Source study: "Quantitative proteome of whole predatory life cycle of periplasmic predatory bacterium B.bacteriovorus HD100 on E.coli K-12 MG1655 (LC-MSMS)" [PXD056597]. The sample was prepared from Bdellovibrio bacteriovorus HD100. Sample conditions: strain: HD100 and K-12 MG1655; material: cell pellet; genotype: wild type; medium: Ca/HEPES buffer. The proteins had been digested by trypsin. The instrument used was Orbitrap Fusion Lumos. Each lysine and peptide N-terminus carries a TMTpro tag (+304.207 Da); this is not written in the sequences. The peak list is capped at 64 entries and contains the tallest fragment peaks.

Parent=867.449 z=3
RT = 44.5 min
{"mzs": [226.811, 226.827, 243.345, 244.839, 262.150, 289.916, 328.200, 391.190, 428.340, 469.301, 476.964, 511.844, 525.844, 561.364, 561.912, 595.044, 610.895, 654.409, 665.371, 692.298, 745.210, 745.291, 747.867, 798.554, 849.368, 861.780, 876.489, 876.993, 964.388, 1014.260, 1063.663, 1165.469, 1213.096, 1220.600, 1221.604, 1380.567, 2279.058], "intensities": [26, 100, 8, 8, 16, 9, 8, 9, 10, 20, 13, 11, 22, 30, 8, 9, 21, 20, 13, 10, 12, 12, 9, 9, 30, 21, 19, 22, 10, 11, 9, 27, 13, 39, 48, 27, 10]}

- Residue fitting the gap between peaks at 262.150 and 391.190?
  With a residue mass of 129.043, glutamate (E) matches the gap of 129.040.

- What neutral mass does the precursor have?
  Result 2599.325 Da; calc: (m/z − 1.00728) × 3.

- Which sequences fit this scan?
  AKELAVSQSNDASGNEESR
How sure: 99%

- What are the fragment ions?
  262.150 [y2], 391.190 [y3], 469.301 [b3++], 525.844 [b4++], 561.364 [b5++], 610.895 [b6++], 654.409 [b7++], 849.368 [y8], 861.780 [p-NH3+++], 876.489 [b11++], 876.993 [b11++ 13C], 964.388 [y9], 1165.469 [y11], 1380.567 [y13]

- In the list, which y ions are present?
  y2, y3, y8, y9, y11 and y13.

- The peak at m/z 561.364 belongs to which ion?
  Identity of m/z 561.364: b5++ - the first 5 residues (AKELA), charge 2+.

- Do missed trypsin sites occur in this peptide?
  1, C-terminal to K2.